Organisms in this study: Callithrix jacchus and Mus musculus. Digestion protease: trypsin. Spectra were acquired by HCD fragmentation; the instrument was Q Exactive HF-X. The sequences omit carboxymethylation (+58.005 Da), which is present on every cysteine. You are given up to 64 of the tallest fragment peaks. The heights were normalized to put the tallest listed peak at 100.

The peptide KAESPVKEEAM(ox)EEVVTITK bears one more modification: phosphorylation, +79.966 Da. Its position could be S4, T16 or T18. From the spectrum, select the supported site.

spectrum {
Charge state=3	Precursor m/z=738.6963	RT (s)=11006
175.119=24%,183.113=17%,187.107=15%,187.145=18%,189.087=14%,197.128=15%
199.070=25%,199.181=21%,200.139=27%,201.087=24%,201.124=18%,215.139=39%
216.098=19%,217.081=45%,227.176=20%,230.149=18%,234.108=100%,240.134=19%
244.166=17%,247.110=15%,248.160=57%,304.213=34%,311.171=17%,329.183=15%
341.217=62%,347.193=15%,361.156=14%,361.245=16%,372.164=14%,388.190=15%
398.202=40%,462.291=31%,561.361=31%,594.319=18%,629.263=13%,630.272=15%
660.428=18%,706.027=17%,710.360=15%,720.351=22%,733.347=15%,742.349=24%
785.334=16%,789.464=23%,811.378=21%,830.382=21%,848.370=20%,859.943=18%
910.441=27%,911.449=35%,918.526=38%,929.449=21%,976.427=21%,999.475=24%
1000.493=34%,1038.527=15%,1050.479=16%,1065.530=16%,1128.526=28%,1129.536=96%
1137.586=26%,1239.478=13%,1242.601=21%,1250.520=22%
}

Localized to S4: KAES(ph)PVKEEAM(ox)EEVVTITK. Placement on S4 fits y4 at 462.291, y5 at 561.361 and y8 at 918.526; placement on T16 does not. The evidence from y2 at 248.160, y5 at 561.361 and y8 at 918.526 fits S4 and not T18.

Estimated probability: 98%
Explained peaks: b2-NH3 (183.113); b2 (200.139); y2-H2O (230.149); y2 (248.160); b3-H2O (311.171); b3 (329.183); y3 (361.245); b4-H3PO4 (398.202); y4 (462.291); y5 (561.361); b6-H3PO4 (594.319); y6 (660.428); p-H3PO4+++ (706.027); y7 (789.464); y15++ (859.943); y8 (918.526)